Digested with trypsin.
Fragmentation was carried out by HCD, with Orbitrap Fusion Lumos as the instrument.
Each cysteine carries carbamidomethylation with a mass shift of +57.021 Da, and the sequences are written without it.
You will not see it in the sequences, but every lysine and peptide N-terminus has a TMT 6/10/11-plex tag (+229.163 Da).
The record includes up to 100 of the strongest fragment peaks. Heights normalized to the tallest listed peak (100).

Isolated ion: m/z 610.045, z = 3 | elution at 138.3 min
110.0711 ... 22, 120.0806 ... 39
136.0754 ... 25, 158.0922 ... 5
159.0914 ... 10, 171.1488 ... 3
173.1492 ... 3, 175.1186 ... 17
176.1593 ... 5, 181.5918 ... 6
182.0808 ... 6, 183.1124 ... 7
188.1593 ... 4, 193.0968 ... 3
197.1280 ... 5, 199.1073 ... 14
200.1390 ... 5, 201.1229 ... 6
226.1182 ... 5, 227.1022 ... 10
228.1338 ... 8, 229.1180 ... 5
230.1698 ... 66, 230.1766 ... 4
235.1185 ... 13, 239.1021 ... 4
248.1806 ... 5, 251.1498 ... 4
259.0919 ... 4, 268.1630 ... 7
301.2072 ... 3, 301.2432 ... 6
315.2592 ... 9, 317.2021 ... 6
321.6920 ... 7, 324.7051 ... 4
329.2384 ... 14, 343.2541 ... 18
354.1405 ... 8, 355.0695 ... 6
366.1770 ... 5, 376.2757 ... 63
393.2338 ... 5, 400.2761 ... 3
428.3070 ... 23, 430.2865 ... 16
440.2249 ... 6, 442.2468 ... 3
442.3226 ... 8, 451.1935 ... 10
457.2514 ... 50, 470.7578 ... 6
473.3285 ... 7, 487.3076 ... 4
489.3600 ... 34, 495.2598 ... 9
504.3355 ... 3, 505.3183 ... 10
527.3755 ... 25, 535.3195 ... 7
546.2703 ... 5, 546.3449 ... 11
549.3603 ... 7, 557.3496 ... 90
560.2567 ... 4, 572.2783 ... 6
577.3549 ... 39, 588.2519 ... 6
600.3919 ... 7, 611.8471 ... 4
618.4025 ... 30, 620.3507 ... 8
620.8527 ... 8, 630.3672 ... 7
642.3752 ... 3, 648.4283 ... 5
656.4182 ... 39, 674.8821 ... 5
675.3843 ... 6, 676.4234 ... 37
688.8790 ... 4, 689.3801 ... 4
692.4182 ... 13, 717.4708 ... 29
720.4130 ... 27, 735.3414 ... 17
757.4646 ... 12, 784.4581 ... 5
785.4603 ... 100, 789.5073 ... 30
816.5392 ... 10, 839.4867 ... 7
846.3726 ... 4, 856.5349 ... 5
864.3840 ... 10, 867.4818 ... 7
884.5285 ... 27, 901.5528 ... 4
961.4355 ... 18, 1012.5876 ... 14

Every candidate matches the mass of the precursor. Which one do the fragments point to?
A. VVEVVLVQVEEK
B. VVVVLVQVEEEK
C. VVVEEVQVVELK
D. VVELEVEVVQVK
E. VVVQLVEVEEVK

C
Matches among the b and y ions: 6 for A, 5 for B, 12 for C, 4 for D and 4 for E.

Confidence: very strong
Matched peaks:
230.1698  whole tag
301.2432  a1
329.2384  b1
376.2757  y1
428.3070  b2
489.3600  y2
527.3755  b3
600.3919  y3-H2O
618.4025  y3
642.3752  y9-H2O^2+
656.4182  b4
717.4708  y4
757.4646  a5
785.4603  b5
816.5392  y5
856.5349  a6
884.5285  b6
1012.5876  b7